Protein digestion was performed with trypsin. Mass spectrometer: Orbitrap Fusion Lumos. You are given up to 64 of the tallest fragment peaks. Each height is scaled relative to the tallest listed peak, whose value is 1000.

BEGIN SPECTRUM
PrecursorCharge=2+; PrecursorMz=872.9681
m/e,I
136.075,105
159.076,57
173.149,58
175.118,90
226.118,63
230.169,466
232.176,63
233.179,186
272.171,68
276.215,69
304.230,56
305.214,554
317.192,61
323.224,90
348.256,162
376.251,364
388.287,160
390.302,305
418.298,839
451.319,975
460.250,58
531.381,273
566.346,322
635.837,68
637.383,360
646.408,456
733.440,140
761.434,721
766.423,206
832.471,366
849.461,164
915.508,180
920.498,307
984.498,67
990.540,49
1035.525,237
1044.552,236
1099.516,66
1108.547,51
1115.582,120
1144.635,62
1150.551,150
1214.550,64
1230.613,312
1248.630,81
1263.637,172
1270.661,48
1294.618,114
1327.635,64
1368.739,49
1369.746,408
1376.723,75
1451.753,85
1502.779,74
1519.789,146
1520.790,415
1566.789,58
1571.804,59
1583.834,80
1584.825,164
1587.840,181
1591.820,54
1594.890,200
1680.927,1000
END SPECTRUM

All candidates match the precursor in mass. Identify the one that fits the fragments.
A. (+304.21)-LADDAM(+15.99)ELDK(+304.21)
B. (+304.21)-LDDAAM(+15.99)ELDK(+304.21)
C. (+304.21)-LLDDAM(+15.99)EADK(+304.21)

Answer C: (+304.21)-LLDDAM(+15.99)EADK(+304.21). The number of matched b and y ions is 5 for A, 5 for B and 15 for C.

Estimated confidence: secure
What each peak is: y1 (451.319), y2 (566.346), y3 (637.383), y4 (766.423), y6 (984.498), y7 (1099.516), y8 (1214.550), y9 (1327.635), b1 (418.298), b2 (531.381), b3 (646.408), b4 (761.434), b5 (832.471), b7 (1108.547), b9 (1294.618), y5-CH4SO (849.461), y6-CH4SO (920.498), y7-CH4SO (1035.525), y8-CH4SO (1150.551), y9-CH4SO (1263.637), b6-CH4SO (915.508), b7-CH4SO (1044.552), b8-CH4SO (1115.582), b9-CH4SO (1230.613), a1 (390.302), a4 (733.440), tag ion (305.214)